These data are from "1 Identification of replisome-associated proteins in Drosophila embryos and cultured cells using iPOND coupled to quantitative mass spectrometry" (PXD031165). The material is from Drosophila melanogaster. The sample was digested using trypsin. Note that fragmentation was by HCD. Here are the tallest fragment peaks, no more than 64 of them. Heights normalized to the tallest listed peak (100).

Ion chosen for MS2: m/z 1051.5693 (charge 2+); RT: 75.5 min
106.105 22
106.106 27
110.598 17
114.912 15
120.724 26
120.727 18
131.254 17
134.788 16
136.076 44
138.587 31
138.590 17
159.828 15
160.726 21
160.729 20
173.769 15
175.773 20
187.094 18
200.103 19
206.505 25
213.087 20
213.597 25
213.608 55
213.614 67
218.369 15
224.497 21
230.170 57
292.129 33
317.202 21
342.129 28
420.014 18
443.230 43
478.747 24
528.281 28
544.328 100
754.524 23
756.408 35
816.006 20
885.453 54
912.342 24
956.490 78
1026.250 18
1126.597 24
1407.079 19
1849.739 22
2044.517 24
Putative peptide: (tmt)-SINPDEAVAYGAAVQAAIL
Estimated probability: 90%
Mods: a TMT 6/10/11-plex tag on the N-terminus
Matched intensity: 38%
Termini: one end was not made by the enzyme
Order not shown by the fragments: I2-N3, P4-D5, V8-A9, Y10-L19
Annotated peaks: 136.08 immonium Y | 200.10 GAA internal | 230.17 intact tag | 292.13 AYG internal | 317.20 b1 | 342.13 PDE internal | 544.33 b3 | 756.41 b5 | 885.45 b6 | 956.49 b7 | 1126.60 b9